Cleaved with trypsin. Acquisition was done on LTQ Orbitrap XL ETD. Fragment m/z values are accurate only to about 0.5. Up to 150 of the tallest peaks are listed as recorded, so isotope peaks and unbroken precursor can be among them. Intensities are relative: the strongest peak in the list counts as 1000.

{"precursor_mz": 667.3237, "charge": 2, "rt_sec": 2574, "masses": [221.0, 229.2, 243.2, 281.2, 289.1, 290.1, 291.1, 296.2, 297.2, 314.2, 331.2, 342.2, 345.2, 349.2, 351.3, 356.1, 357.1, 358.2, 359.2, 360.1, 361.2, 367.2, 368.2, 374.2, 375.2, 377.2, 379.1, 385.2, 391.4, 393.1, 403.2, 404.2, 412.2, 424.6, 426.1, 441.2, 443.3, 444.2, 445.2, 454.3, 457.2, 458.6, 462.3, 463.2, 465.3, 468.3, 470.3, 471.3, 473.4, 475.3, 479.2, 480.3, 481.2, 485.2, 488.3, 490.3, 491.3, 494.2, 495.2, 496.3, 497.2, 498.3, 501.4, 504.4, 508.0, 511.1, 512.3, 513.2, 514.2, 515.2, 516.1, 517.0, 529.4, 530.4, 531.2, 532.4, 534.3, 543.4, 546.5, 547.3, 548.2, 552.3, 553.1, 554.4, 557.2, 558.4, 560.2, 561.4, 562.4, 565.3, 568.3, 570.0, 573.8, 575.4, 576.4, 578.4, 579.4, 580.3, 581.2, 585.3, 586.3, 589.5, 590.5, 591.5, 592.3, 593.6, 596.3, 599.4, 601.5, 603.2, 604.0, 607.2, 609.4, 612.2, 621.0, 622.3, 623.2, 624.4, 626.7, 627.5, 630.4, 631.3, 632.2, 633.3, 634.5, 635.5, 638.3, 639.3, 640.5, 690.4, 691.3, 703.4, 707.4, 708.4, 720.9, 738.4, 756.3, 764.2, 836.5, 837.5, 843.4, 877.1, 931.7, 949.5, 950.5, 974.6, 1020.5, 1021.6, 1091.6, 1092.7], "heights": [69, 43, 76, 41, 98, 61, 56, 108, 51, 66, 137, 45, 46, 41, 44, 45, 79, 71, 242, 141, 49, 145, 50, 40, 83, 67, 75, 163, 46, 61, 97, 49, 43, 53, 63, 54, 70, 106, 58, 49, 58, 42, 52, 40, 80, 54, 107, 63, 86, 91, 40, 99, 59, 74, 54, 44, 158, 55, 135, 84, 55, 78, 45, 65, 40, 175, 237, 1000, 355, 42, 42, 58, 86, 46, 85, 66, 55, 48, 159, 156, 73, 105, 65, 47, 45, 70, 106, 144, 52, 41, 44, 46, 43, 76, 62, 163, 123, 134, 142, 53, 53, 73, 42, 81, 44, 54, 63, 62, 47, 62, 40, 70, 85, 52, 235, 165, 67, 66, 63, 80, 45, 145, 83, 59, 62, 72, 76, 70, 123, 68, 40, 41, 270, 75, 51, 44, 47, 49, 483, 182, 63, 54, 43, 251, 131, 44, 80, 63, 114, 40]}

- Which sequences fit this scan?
  EIAALEESMNAR (99%)

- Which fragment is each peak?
  243.2: b2 | 296.2: b3-H2O | 314.2: b3 | 367.2: b4-H2O | 368.2: b4-H2O M+1 | 385.2: b4 | 470.3: a5 | 473.4: y4-H2O | 475.3: y8++ | 480.3: b5-H2O | 491.3: y4 | 498.3: b5 | 511.1: y9++ | 546.5: y10++ | 578.4: y5 | 609.4: b6-H2O | 627.5: b6 | 707.4: y6 | 708.4: y6 M+1 | 836.5: y7 | 837.5: y7 M+1 | 949.5: y8 | 950.5: y8 M+1 | 974.6: b9 | 1020.5: y9 | 1021.6: y9 M+1 | 1091.6: y10 | 1092.7: y10 M+1

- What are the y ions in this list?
  y4, y5, y6, y7, y8, y9 and y10.

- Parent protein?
  Putative calpain cysteine peptidase (C3747_9g251, A0A2V2XFM0), residues 2250 to 2261 (not unique: other genes encoding it, 13).